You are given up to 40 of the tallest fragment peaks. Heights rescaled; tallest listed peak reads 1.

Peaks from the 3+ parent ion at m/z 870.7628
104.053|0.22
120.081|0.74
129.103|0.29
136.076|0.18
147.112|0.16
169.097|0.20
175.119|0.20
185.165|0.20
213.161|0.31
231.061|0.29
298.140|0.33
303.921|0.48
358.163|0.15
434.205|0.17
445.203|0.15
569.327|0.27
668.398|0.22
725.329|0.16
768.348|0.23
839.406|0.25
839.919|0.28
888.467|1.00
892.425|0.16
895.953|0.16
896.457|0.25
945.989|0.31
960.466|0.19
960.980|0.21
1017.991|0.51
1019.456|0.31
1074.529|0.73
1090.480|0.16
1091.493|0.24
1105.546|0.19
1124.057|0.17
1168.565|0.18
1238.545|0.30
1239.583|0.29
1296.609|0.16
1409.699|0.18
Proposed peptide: DDVSGFVDPGLVLQDAQALHEAGEK, probability 0.90
PTMs: none
Molecular formula: C113H176N30O41
Monoisotopic mass: 2609.2609 Da
Precursor mass error: +2.2 ppm
Matched intensity: 30%
Backbone bonds with an ion: 7 of 24
From protein: Annexin A8 (Anxa8, O35640)
Position in protein: 168-192
Residues whose order the peaks leave open: V3-V7, P9-V12, D15-E24
Identified fragments:
ion	m/z
immonium F	120.081
y1-18	129.103
y1	147.112
b2	231.061
y17^2	888.467
y18^2	945.989
y11	1168.565
y12	1296.609
y13	1409.699

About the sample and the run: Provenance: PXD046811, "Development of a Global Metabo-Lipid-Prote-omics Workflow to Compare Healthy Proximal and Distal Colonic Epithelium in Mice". The analysed material came from Mus musculus. The sample: genotype: wild type; health: healthy. Proteins were subjected to digestion with trypsin. Instrument and fragmentation method: Q Exactive HF-X, HCD.